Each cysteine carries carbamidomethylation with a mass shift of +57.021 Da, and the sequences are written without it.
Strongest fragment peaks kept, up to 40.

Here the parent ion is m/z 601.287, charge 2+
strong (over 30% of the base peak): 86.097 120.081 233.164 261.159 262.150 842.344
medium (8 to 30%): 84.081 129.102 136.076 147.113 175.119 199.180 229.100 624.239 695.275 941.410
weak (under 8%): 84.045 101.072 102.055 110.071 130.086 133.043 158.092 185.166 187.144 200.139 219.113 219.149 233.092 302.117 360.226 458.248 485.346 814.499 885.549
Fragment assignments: imm L/I = 86.097, imm F = 120.081, imm C(cam) = 133.043, y1-NH3+ = 158.092, y1+ = 175.119, FA internal = 219.113, a2+ = 233.164, b2+ = 261.159, y2+ = 262.150, b3+ = 360.226, y5+ = 624.239, y6+ = 695.275, y7+ = 842.344, y8+ = 941.410
Top candidate: FLVFACSDSR
Assignment confidence: secure, 99%
Modified residues: only the fixed ones | Explained intensity: 75% | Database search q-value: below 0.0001 | Observed mass: 1200.559 Da | Order taken from the database: F1-L2, C6-D8

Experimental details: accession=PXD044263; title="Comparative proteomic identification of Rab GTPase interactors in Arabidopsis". Sample organism: Arabidopsis thaliana. The sample: strain: Col-0; material: roots; treatment: naphthyl acetic acid; dose: 5 µM; time: 3 days after treatment (17 days growth); medium: 0.3x Murashige and Skoog, 1% sucrose, liquid; extract: anti-GFP co-immunoprecipitation of crosslinked microsomes. Peptides were produced with trypsin as the protease. The data come from Q Exactive.